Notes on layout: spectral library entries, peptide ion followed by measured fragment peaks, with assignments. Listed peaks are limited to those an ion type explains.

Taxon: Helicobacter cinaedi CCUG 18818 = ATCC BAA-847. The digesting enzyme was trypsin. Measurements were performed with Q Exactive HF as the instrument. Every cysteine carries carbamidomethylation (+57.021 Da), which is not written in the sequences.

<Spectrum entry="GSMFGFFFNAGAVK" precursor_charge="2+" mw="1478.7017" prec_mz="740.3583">
<mzs>104.05 120.08 129.10 130.09 147.11 177.10 186.09 205.10 246.18 248.11 251.12 258.09 262.12 267.15 276.10 279.12 295.14 299.17 314.14 317.22 336.14 352.16 374.24 390.18 409.19 445.28 462.18 542.29 559.32 609.25 706.39 853.46 1000.53 1057.55 1204.62</mzs>
<intensities>100.0 90.9 12.8 9.5 17.2 14.1 6.7 16.2 15.6 7.2 28.2 69.9 7.2 12.6 13.4 10.7 10.5 5.1 12.7 9.5 7.7 19.3 36.5 7.4 6.8 31.1 6.9 7.1 33.7 7.0 62.7 75.6 32.0 89.1 27.4</intensities>
<ion>"immonium M" "immonium F" "y1-H2O" "y1-NH3" "y1" "internal FG-CO" "internal NA" "internal FG" "y2" "a3" "internal MF-CO" "b3-H2O" "internal FN" "internal FF-CO" "b3" "internal MF" "internal FF" "internal AGAV" "internal NAGA" "y3" "internal MFG" "internal FGF" "y4" "internal FNAG" "internal FFN" "y5" "b5-H2O" "y6-NH3" "y6" "b6-H2O" "y7" "y8" "y9" "y10" "y11"</ion>
</Spectrum>
Reliability: high

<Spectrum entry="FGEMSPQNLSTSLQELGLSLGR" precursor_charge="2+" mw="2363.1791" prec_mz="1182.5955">
<mzs>120.08 175.12 187.07 205.10 219.08 226.12 232.14 318.11 334.14 340.16 345.23 427.19 432.26 453.24 540.28 545.34 552.21 602.36 715.45 777.32 844.49 874.33 898.48 906.99 907.49 972.54 987.43 1004.44 1085.63 1172.66 1273.71 1342.72 1343.71 1360.74 1473.83 1587.87 1812.99</mzs>
<intensities>12.9 6.6 9.2 13.3 4.8 25.9 21.8 6.8 28.0 31.7 15.1 5.8 40.7 22.8 12.5 8.5 7.6 53.4 30.8 4.8 29.8 5.9 11.4 15.0 20.6 35.8 9.3 6.7 20.9 40.5 42.3 9.0 6.3 100.0 24.5 31.9 39.8</intensities>
<ion>"immonium F" "y1" "internal GE" "b2" "internal MS" "internal PQ" "y2" "internal GEM" "b3" "internal PQN" "y3" "internal SPQN" "y4" "internal PQNL" "internal PQNLS" "y5" "b5" "y6" "y7" "b7" "y8" "b8-NH3" "y17-NH3²⁺" "y17²⁺" "y17²⁺ iso1" "y9" "b9-NH3" "b9" "y10" "y11" "y12" "y13-H2O" "y13-NH3" "y13" "y14" "y15" "y17"</ion>
</Spectrum>
Reliability: fairly high

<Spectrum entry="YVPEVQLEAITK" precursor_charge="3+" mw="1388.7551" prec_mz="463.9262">
<mzs>101.07 102.06 129.10 130.09 136.08 147.11 230.15 235.14 248.16 263.14 314.17 326.17 432.28 454.23 489.24 543.31 561.32 570.30 674.41 785.45 901.54</mzs>
<intensities>10.3 14.9 29.1 13.3 100.0 19.2 9.5 59.3 31.3 37.3 16.9 24.1 13.6 12.5 10.4 13.7 18.9 11.8 20.6 9.9 7.6</intensities>
<ion>"immonium Q" "immonium E" "y1-H2O" "y1-NH3" "immonium Y" "y1" "y2-H2O" "a2" "y2" "b2" "internal LEA" "internal VPE" "y4" "internal PEVQ" "b4" "y5-H2O" "y5" "b5-H2O" "y6" "y7-NH3" "y8"</ion>
</Spectrum>
Reliability: high

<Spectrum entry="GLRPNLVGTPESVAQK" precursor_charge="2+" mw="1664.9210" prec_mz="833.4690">
<mzs>129.10 130.09 147.11 200.10 227.10 257.16 258.14 275.17 296.12 314.13 327.21 346.21 532.31 602.33 750.46 758.41 807.49 880.54 890.52 908.53 916.48 1134.63 1221.66 1292.74 1320.73 1363.76 1391.77 1519.84</mzs>
<intensities>61.2 65.1 100.0 11.7 10.6 17.7 39.6 23.2 17.1 15.0 24.4 45.5 14.9 17.4 25.8 23.9 10.4 12.3 11.1 78.7 10.1 30.1 19.7 39.3 24.8 27.7 43.5 16.7</intensities>
<ion>"y1-H2O" "y1-NH3" "y1" "internal AQ" "internal PE" "y2-H2O" "y2-NH3" "y2" "internal PES-H2O" "internal PES" "b3" "y3" "y5" "b12-H2O²⁺" "b7" "y7" "b8" "a9" "b9-H2O" "b9" "y9" "b11" "b12" "a13" "b13" "a14" "b14" "b15"</ion>
</Spectrum>
Reliability: high

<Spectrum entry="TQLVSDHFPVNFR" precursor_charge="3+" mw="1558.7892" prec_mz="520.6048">
<mzs>101.07 110.07 120.08 169.13 175.12 185.16 197.13 212.10 213.16 225.10 230.11 253.09 257.14 285.13 311.17 316.68 322.11 340.13 341.22 343.20 419.20 436.23 439.20 458.74 487.19 535.30 559.77 609.31 615.33 632.35 665.85 721.37 779.42 916.48 1118.54</mzs>
<intensities>3.2 18.0 15.0 3.4 5.7 11.6 4.0 5.2 3.8 2.7 30.9 4.7 4.7 6.5 4.4 4.0 5.4 13.9 4.3 5.1 3.0 5.5 4.7 8.2 4.6 5.3 9.9 9.8 5.3 100.0 7.8 3.6 32.0 10.6 11.5</intensities>
<ion>"immonium Q" "immonium H" "immonium F" "internal PV-CO" "y1" "internal LV-CO" "internal PV" "b2-H2O" "internal LV" "internal DH-CO" "b2" "internal DH" "internal HF-CO" "internal HF" "internal PVN" "y5²⁺" "internal SDH-H2O" "internal SDH" "internal QLV" "b3" "y3-NH3" "y3" "internal VSDH" "y7²⁺" "internal SDHF" "y4" "y9²⁺" "y10²⁺" "y5-NH3" "y5" "y11²⁺" "y12-NH3²⁺" "y6" "y7" "y9"</ion>
</Spectrum>
Reliability: high

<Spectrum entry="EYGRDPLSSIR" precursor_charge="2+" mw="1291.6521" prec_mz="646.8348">
<mzs>136.08 157.11 158.09 175.12 265.12 275.10 375.23 462.27 492.22 506.24 582.31 603.26 621.26 637.83 672.41 787.43 831.39 983.53 987.45 1005.47 1090.55 1118.54</mzs>
<intensities>16.4 5.4 7.4 42.3 20.7 6.3 5.4 8.5 6.2 9.5 42.8 9.4 56.8 52.8 100.0 14.4 5.7 18.3 6.8 12.3 16.2 7.5</intensities>
<ion>"immonium Y" "y1-H2O" "y1-NH3" "y1" "a2" "b2-H2O" "y3" "y4" "internal YGRD" "b4" "y10²⁺" "b5-H2O" "b5" "p-H2O²⁺" "y6" "y7" "b7" "y9-NH3" "b9-H2O" "b9" "a10" "b10"</ion>
</Spectrum>
Reliability: high